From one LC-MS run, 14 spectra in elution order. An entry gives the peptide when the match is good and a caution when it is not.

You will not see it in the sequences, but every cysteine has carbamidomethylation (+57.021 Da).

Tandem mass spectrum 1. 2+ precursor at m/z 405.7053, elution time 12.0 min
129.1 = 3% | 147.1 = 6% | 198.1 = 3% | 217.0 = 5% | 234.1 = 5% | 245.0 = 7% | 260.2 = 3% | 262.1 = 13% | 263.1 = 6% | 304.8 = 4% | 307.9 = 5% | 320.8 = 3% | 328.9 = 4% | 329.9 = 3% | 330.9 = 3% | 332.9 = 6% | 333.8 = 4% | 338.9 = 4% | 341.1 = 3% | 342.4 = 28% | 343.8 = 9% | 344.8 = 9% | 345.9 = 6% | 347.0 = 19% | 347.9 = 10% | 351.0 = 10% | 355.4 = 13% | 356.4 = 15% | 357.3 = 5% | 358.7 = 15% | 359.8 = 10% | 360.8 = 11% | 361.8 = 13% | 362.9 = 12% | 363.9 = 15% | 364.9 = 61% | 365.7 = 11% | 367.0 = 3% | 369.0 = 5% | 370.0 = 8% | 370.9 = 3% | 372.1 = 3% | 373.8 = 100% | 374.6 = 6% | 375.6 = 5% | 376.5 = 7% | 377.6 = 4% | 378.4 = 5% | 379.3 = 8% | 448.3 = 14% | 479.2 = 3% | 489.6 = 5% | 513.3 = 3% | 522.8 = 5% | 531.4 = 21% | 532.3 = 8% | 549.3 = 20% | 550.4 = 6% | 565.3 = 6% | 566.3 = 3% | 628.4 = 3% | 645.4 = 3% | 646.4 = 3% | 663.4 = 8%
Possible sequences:
* M(ox)NTTSIK, very high
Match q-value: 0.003
Interpreted peaks: y1 at 147.1 | y2 at 260.2 | y4 at 448.3 | y5 at 549.3 | y6 at 663.4 | b2 at 262.1 | y1-H2O at 129.1 | y6-H2O at 645.4 | b2-NH3 at 245.0 | a2 at 234.1 | y5 isotope at 550.4

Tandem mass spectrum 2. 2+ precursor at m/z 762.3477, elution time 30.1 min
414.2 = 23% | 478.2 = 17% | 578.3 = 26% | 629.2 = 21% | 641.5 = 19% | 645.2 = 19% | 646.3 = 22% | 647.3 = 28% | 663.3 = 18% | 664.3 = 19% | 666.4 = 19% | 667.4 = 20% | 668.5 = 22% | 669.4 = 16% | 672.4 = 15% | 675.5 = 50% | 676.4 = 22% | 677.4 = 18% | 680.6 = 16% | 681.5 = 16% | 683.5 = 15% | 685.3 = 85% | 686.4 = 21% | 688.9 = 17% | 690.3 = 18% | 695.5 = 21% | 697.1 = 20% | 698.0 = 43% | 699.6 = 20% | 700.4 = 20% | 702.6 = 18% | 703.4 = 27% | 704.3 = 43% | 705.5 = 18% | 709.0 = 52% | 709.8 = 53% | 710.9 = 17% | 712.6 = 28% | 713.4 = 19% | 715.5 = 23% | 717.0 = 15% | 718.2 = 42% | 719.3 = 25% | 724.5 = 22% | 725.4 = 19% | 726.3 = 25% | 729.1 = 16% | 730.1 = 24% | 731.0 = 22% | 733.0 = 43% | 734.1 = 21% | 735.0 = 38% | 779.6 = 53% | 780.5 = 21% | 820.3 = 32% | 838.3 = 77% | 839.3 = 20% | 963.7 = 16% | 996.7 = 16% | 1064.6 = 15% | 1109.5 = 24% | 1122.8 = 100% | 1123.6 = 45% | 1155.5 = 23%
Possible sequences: none found

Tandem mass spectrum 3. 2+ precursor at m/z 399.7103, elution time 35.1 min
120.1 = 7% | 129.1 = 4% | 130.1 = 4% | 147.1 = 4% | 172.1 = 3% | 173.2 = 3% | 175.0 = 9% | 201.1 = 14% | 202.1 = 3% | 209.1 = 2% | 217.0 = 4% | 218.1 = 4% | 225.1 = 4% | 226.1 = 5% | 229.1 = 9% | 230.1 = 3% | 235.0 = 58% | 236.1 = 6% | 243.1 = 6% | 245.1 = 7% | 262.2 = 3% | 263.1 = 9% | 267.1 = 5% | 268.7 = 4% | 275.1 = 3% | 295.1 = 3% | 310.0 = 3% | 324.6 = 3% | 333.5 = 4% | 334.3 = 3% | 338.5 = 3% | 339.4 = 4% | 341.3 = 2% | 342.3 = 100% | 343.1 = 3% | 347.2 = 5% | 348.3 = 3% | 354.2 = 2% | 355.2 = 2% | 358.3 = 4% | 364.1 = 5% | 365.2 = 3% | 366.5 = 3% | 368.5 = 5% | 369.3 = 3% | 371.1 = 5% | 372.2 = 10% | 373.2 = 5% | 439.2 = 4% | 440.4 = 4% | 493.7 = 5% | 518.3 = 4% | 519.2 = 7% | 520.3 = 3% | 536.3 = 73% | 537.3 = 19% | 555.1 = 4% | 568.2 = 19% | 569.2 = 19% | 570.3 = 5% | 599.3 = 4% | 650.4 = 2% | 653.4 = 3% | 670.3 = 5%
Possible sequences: unassigned

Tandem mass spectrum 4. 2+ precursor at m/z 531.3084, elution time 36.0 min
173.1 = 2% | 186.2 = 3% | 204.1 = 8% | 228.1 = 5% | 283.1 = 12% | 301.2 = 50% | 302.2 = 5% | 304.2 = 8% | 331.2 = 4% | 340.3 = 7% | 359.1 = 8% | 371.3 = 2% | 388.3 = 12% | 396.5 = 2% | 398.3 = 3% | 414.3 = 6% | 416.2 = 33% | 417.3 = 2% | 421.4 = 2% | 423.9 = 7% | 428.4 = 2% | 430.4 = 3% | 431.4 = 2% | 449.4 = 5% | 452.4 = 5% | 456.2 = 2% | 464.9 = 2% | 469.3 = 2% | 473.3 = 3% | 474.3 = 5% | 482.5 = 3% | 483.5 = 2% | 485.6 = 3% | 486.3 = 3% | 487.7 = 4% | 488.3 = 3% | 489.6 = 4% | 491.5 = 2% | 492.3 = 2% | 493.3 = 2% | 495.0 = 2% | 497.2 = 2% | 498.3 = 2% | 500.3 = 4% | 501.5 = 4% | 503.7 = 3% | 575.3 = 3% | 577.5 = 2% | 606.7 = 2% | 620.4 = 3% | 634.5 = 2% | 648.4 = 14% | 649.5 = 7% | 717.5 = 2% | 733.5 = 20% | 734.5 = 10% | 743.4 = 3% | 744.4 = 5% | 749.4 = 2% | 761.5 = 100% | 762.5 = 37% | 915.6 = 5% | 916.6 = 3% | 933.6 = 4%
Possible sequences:
* RTYVGALPGK, high
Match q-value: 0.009
Interpreted peaks: y2 at 204.1 | y3 at 301.2 | y4 at 414.3 | b5 at 577.5 | b6 at 648.4 | b7 at 761.5 | b9 at 915.6 | y2-H2O at 186.2 | y3-H2O at 283.1 | b7-H2O at 743.4 | b7-NH3 at 744.4 | a4 at 492.3 | a6 at 620.4 | a7 at 733.5 | b6 isotope at 649.5 | b7 isotope at 762.5 | b9 isotope at 916.6

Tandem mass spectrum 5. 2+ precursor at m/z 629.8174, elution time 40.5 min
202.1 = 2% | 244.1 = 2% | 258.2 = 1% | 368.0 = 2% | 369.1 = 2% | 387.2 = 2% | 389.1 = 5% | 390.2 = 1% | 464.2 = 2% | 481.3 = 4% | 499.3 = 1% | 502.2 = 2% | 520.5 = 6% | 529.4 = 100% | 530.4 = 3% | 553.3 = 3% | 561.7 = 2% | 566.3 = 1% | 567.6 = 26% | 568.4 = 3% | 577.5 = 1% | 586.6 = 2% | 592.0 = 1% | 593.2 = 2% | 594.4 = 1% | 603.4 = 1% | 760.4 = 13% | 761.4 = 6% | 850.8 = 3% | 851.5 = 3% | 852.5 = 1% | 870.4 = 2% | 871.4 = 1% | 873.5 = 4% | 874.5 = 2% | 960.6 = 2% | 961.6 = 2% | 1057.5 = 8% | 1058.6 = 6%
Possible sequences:
* SNPSIEEINQK, very high
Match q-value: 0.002
Interpreted peaks: y3 at 389.1 | y4 at 502.2 | y6 at 760.4 | y7 at 873.5 | y9 at 1057.5 | y9^2 at 529.4 | b5 at 499.3 | b8 at 870.4 | y9-H2O^2 at 520.5 | b5-H2O at 481.3 | y3 isotope at 390.2 | y6 isotope at 761.4 | b8 isotope at 871.4 | y7 isotope at 874.5 | y9 isotope at 1058.6

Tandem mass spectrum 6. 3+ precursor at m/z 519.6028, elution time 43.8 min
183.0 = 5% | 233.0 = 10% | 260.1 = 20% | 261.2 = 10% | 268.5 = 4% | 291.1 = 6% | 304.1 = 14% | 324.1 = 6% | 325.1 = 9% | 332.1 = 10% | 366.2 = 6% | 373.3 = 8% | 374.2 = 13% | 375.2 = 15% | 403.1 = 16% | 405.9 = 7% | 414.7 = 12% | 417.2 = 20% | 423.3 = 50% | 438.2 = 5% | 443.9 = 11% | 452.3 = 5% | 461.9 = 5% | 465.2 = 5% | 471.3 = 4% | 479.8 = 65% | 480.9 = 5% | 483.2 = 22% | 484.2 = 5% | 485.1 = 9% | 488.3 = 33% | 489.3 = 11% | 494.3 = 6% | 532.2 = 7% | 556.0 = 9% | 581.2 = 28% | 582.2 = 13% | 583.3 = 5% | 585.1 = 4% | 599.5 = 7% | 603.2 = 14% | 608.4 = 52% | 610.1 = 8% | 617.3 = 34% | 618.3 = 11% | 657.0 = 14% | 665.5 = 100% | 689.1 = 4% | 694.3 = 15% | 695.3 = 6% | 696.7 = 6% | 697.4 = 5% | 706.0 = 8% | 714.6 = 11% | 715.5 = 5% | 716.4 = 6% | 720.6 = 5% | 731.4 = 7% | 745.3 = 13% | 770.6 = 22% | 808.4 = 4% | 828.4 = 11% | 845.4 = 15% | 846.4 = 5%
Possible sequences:
* QVNWAINNNEARK, very high
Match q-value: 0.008
Interpreted peaks: y3 at 374.2 | y5 at 617.3 | y6 at 731.4 | y6^2 at 366.2 | y7 at 845.4 | y7^2 at 423.3 | y8^2 at 479.8 | y10^2 at 608.4 | y11^2 at 665.5 | b3-H2O at 324.1 | b3-NH3 at 325.1 | b5-H2O at 581.2 | b6-H2O at 694.3 | y5 isotope at 618.3 | y7 isotope at 846.4

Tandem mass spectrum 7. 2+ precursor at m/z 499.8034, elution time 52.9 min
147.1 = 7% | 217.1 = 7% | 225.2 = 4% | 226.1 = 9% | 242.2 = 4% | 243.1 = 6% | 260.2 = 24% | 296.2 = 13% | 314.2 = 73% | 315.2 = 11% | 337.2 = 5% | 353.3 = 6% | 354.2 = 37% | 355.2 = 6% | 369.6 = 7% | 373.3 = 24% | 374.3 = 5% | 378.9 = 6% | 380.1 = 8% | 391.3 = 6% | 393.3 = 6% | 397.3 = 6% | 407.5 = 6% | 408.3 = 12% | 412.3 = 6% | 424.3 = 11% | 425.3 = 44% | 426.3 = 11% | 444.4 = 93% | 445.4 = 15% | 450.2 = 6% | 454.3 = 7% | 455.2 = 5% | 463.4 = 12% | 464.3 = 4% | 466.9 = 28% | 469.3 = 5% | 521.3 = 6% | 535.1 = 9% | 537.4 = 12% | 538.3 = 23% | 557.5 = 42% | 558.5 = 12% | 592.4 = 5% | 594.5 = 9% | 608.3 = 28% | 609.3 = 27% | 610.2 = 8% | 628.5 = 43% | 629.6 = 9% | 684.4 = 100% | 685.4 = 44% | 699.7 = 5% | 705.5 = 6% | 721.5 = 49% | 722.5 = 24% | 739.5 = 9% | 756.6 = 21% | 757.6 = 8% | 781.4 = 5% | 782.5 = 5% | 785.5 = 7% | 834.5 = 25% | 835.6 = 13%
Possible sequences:
* QNQALAIIK, very high
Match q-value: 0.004
Interpreted peaks: y1 at 147.1 | y2 at 260.2 | y3 at 373.3 | y4 at 444.4 | y5 at 557.5 | y6 at 628.5 | y7 at 756.6 | y7^2 at 378.9 | b2 at 243.1 | y2-H2O at 242.2 | b2-H2O at 225.2 | b2-NH3 at 226.1 | b3-H2O at 353.3 | b3-NH3 at 354.2 | b4-H2O at 424.3 | b4-NH3 at 425.3 | b5-H2O at 537.4 | b5-NH3 at 538.3 | b6-H2O at 608.3 | b7-H2O at 721.5 | b8-H2O at 834.5 | b7 or y7-NH3 at 739.5 | b3-NH3 isotope at 355.2 | y3 isotope at 374.3 | b4-NH3 isotope at 426.3 | y4 isotope at 445.4 | y5 isotope at 558.5 | y6 isotope at 629.6 | y7 isotope at 757.6 | b8-H2O isotope at 835.6

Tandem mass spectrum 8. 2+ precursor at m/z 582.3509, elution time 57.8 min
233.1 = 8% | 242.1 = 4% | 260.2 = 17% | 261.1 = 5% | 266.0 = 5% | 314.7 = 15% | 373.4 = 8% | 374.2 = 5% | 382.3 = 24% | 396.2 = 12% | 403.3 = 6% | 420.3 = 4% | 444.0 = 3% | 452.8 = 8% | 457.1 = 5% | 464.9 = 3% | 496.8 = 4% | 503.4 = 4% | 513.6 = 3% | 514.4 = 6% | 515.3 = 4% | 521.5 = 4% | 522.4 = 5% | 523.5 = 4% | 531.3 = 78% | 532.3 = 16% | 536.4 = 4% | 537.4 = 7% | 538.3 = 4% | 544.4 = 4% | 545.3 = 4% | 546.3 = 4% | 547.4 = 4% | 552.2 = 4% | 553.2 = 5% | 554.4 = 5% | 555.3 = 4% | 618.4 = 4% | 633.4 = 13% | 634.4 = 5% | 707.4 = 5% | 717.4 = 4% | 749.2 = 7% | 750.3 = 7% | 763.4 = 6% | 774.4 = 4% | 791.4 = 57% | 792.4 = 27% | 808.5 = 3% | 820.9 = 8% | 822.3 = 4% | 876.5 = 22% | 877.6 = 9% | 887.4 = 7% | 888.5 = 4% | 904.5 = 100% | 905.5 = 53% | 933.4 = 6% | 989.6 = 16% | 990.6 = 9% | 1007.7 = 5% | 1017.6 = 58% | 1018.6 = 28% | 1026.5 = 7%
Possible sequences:
* RVFQPYIIK, high
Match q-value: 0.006
Interpreted peaks: y2 at 260.2 | y3 at 373.4 | y4 at 536.4 | y5 at 633.4 | y8 at 1007.7 | b3 at 403.3 | b4 at 531.3 | b5^2 at 314.7 | b6 at 791.4 | b6^2 at 396.2 | b7 at 904.5 | b8 at 1017.6 | b4-NH3 at 514.4 | b6-NH3 at 774.4 | b7-NH3 at 887.4 | a6 at 763.4 | a7 at 876.5 | a8 or y8-H2O at 989.6 | b4 isotope at 532.3 | y5 isotope at 634.4 | b6 isotope at 792.4 | b7-NH3 isotope at 888.5 | b7 isotope at 905.5 | b8 isotope at 1018.6

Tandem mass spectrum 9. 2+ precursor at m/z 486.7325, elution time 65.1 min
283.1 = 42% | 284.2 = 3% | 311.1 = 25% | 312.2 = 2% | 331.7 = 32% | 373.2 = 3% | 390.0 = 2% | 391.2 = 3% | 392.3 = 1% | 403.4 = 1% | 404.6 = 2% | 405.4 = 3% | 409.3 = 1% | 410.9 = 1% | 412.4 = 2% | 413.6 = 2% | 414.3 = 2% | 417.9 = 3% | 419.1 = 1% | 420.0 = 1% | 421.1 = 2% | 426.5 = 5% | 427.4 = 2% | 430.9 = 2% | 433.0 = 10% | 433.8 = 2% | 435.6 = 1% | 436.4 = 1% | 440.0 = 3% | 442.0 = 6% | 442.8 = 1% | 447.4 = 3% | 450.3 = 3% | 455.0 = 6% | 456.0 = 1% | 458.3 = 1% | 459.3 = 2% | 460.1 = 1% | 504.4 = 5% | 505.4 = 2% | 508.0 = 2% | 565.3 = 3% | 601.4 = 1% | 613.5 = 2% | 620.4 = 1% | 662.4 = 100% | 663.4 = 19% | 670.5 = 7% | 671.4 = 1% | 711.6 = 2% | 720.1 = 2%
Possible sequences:
* YFPDFQR, moderate
Interpreted peaks: y3 at 450.3 | y4 at 565.3 | y5 at 662.4 | y5^2 at 331.7 | y6^2 at 405.4 | b2 at 311.1 | a2 at 283.1 | y5 isotope at 663.4

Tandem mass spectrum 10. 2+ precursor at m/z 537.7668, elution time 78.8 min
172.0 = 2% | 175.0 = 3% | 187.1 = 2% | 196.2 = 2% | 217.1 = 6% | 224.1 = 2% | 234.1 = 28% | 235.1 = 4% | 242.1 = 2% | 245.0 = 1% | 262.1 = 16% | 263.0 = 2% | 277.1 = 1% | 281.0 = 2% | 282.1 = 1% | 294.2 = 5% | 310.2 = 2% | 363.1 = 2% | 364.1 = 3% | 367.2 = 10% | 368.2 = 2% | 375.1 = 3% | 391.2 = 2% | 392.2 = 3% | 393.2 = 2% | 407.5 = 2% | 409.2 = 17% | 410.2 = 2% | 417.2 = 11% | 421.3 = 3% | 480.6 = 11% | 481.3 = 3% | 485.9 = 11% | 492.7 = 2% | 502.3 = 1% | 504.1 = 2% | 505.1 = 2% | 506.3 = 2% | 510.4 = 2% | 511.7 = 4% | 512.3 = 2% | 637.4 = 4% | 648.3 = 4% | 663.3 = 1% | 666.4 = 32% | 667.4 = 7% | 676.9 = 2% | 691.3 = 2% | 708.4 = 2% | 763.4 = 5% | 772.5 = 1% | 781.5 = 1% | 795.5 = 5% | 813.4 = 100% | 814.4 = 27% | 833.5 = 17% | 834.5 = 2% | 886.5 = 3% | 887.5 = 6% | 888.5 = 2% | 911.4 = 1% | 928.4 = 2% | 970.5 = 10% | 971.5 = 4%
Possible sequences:
* NFFEGLGYK, low
* NFFEGIGYK, low
Leucine and isoleucine cannot be told apart here.
Interpreted peaks for the first candidate: y3 at 367.2 | y6 at 666.4 | y7 at 813.4 | y8^2 at 480.6 | b2 at 262.1 | b3 at 409.2 | y6-H2O at 648.3 | y7-H2O at 795.5 | b3-H2O at 391.2 | b3-NH3 at 392.2 | a2 at 234.1 | y3 isotope at 368.2 | b3 isotope at 410.2 | y6 isotope at 667.4 | y7 isotope at 814.4

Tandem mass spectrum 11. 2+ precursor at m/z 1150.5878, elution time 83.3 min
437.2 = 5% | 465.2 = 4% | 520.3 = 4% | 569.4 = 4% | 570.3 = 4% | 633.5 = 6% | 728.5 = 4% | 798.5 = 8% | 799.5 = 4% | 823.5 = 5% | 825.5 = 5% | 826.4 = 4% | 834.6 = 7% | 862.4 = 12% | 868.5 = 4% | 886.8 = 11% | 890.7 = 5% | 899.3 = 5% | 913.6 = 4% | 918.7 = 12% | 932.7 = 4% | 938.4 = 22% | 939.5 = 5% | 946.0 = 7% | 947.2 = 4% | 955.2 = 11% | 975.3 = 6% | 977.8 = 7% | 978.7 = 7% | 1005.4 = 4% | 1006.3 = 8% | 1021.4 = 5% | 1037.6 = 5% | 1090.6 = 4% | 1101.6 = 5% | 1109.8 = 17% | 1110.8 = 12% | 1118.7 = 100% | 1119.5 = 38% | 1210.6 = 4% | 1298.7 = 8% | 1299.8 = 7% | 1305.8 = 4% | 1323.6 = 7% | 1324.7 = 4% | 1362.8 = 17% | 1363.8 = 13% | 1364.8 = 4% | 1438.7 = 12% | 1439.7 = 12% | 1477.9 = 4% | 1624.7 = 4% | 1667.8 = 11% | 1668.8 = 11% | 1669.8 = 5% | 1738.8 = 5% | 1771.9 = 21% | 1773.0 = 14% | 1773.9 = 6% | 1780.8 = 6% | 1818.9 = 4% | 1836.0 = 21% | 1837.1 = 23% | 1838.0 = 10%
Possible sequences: no peptide assigned

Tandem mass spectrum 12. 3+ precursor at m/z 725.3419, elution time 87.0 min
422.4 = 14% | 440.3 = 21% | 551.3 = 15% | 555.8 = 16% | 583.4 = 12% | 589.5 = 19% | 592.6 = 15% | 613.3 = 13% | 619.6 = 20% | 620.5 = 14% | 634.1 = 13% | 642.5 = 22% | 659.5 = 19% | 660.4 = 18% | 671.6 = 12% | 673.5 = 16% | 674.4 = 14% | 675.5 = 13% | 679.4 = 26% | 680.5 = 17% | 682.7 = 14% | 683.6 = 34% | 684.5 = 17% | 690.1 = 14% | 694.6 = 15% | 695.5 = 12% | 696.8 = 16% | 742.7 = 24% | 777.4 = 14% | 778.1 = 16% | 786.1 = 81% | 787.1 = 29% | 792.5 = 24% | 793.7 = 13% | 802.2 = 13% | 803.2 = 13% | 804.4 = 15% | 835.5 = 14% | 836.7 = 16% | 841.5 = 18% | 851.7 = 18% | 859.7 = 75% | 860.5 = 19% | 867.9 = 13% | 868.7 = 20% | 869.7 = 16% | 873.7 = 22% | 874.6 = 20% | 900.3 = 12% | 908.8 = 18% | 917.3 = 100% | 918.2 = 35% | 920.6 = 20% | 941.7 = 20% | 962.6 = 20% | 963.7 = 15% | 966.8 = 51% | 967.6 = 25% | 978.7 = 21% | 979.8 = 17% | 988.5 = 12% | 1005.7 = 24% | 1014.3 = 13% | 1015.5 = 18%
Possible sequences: unknown

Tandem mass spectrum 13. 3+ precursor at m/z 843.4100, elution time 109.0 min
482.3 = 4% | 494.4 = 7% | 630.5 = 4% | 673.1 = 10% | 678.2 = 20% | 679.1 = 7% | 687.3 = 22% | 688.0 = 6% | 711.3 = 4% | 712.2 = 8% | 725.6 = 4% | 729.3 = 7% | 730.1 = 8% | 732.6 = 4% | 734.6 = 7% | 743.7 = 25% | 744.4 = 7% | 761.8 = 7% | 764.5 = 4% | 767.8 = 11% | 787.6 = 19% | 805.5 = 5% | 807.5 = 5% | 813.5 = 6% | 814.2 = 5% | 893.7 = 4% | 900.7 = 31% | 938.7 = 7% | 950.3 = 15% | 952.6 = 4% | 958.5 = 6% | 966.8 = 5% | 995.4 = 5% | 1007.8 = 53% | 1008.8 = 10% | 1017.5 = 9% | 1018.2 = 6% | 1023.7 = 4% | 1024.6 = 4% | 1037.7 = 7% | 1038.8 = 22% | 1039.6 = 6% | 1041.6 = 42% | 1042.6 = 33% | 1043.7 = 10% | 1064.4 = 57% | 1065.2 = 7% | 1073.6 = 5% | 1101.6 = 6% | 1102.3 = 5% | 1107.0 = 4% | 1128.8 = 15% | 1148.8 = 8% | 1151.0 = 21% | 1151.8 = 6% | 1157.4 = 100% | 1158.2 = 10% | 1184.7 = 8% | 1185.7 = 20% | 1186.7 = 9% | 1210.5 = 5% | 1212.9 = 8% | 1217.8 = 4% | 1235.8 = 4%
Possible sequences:
* NTGEIDVILSIYHDSFNNYVSK, high
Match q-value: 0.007
Interpreted peaks: y8 at 958.5 | y9 at 1073.6 | y10 at 1210.5 | y11^2 at 687.3 | y12^2 at 743.7 | y13^2 at 787.6 | y15^2 at 900.7 | y16^2 at 950.3 | y17^2 at 1007.8 | y18^2 at 1064.4 | y19^2 at 1128.8 | y20^2 at 1157.4 | b7 at 729.3 | b18^2 at 1017.5

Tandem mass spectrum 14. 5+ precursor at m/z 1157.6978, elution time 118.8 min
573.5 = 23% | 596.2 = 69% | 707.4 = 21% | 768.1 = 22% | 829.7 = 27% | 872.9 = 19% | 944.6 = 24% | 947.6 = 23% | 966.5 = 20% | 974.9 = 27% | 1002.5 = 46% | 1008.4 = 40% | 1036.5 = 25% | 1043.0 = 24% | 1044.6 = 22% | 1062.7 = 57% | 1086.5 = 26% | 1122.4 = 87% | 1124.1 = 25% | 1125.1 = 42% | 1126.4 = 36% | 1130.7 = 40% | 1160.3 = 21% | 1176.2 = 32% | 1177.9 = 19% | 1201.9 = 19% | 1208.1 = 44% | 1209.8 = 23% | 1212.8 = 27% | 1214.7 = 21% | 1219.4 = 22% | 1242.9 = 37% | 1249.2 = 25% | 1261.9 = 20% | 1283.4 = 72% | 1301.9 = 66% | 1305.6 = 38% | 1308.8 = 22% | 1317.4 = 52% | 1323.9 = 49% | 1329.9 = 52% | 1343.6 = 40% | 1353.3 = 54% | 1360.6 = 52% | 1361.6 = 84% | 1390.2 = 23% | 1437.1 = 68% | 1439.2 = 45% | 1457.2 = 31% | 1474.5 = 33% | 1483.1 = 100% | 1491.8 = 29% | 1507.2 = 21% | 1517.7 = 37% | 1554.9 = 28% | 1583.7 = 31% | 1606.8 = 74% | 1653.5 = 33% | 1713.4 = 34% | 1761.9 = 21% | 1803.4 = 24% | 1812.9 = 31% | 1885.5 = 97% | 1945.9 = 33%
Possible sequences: unknown

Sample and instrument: Species in the dataset: Mesomycoplasma hyopneumoniae 232 and Mycoplasma feriruminatoris. Sample conditions: strain: 232; material: cells; medium: Hayflick medium without glucose with 0.5% sodium pyruvate; time: 48 h growth. Enzyme used for proteolysis: trypsin. Instrument used: LTQ Orbitrap Velos. Fragmentation used: CID. Fragment m/z values are accurate only to about 0.5.